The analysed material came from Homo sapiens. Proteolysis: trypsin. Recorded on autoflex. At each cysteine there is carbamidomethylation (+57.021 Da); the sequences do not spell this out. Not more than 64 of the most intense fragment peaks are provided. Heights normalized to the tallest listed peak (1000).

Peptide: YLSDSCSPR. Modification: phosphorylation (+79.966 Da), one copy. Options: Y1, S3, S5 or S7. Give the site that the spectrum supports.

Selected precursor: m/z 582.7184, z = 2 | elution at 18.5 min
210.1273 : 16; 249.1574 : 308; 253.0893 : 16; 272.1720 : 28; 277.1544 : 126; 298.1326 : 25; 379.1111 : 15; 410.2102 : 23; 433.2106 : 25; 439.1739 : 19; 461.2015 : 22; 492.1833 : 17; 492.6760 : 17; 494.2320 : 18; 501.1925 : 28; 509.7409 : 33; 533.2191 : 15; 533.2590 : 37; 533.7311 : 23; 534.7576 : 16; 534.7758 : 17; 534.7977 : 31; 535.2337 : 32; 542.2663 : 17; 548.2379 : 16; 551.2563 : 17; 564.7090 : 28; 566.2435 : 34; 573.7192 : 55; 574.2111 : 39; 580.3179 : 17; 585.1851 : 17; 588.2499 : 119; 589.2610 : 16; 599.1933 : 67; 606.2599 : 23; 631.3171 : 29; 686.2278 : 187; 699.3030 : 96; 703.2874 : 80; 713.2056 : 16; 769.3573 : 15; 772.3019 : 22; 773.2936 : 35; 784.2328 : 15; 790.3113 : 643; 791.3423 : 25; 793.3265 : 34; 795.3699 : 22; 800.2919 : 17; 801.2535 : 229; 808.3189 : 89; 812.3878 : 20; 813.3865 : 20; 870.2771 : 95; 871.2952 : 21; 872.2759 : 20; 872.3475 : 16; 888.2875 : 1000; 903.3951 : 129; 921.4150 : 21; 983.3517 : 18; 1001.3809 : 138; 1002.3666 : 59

The evidence from y3+ at 439.1739, b5+ at 566.2435 and y4+ at 599.1933 fits S7 and not S5. Judged by y4+ at 599.1933, y5+ at 686.2278 and y6+ at 801.2535, the fit is to S7 and not to S3. Supporting ion data: y5+ at 686.2278, y6+ at 801.2535 and y7+ at 888.2875. Fit: S7, not Y1. Localized to S7: YLSDSCS(ph)PR.

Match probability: 0.99
Peak annotations: 249.1574 [a2+], 272.1720 [y2+], 277.1544 [b2+], 439.1739 [y3+], 461.2015 [b4-H2O+], 492.1833 [y8-H2O++], 492.6760 [y8-NH3++], 501.1925 [y8++], 533.7311 [precursor-H3PO4++], 548.2379 [b5-H2O+], 566.2435 [b5+], 573.7192 [precursor-H2O++], 574.2111 [precursor-NH3++], 588.2499 [y5-H3PO4+], 599.1933 [y4+], 686.2278 [y5+], 703.2874 [y6-H3PO4+], 784.2328 [y6-NH3+], 790.3113 [y7-H3PO4+], 801.2535 [y6+], 870.2771 [y7-H2O+], 888.2875 [y7+], 903.3951 [y8-H3PO4+], 983.3517 [y8-H2O+], 1001.3809 [y8+]